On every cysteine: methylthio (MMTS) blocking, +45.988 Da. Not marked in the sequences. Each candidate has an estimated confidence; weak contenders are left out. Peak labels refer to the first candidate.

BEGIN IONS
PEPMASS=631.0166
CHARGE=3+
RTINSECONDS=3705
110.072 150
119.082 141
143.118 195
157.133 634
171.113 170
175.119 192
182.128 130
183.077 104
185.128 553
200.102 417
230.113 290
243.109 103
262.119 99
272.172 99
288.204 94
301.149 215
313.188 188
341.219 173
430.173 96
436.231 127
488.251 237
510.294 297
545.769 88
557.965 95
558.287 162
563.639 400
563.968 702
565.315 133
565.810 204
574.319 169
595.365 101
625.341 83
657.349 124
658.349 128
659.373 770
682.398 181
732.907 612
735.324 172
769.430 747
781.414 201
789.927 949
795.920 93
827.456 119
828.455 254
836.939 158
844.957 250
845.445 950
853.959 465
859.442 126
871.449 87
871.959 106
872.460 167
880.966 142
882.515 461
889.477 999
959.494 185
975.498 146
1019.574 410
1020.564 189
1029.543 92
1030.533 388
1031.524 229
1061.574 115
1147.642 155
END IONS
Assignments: y1 (175.12); y2 (288.20); y5 (595.37); y6 (682.40); y7 (769.43); y8 (882.52); y9 (1019.57); y9++ (510.29); y10 (1147.64); y10++ (574.32); y12++ (659.37); y13++ (732.91); y14++ (789.93); y15++ (853.96); y16++ (889.48); b2 (185.13); b3 (313.19); b8 (872.46); y10-H2O++ (565.32); y10-NH3++ (565.81); y14-NH3++ (781.41); y15-H2O++ (844.96); y15-NH3++ (845.45); y16-NH3++ (880.97); a2 (157.13); prec-NH3+++ (625.34); int. GL-CO (143.12); int. GL (171.11); int. AQ (200.10); int. QN (243.11); int. NF (262.12); int. GLQH (436.23); immonium H (110.07)
Top candidate: IAQNFGLQHLSSGHLLR 99%
Mods: none | Monoisotopic mass: 1890.0224 Da | Error: +2.9 ppm | Backbone bonds with an ion: 13 of 16 | Precursor neutral mass: 1890.028 Da | Order not fixed by the main ion series: G6-L7, G13-L15

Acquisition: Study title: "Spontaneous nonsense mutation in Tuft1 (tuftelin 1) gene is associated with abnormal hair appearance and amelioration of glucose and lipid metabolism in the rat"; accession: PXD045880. The sample is from Rattus norvegicus. The sample: strain: BXH6 recombinant inbred; material: liver; genotype: Tuft1 nonsense mutant. Proteins were subjected to digestion with trypsin. Acquisition details: instrument Orbitrap Exploris 480, fragmentation HCD.